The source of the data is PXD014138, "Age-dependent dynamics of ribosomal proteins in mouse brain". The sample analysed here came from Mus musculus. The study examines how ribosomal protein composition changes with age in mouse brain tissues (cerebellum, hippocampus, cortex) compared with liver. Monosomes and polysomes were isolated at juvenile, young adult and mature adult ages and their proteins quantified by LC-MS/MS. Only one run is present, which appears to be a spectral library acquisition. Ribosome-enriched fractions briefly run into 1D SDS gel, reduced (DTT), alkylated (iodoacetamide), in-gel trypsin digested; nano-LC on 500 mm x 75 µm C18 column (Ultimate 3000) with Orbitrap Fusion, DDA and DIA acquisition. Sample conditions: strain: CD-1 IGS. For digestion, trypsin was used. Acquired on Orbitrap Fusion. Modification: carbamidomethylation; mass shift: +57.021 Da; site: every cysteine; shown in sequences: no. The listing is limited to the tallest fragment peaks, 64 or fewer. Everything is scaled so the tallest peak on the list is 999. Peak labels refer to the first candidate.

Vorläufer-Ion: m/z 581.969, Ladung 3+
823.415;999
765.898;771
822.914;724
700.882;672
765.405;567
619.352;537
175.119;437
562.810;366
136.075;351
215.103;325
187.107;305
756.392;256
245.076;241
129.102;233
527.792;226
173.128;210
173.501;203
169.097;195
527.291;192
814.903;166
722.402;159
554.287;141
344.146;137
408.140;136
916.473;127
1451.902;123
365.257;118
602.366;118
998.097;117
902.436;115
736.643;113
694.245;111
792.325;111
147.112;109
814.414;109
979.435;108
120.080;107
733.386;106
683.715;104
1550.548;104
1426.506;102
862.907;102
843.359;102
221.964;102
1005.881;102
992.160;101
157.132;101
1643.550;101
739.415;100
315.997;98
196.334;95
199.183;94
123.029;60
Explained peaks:
y1 +R 175.119
y5 602.366
y8^2 +WQH 527.291
y9^2 +A 562.810
y10^2 +L 619.352
y11^2 +Y 700.882
y12^2 +E 765.405
y13^2 +D 822.914
b2 +VD 215.103
b3 +E 344.146
y6-NH3 722.402
y9-NH3^2 554.287
y12-H2O^2 756.392
y13-NH3^2 814.414
a2 187.107
internal DE 245.076
internal DEY 408.140
immonium Y 136.075
y8^2 13C 527.792
y13^2 13C 823.415
Rank 1: VDEYLAWQHTGLRR (high, 99%)
PTMs: none; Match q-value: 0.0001; Protein: Glutathione S-transferase theta-1 (Gstt1, Q64471); Residues: 95-108; Species: Mus musculus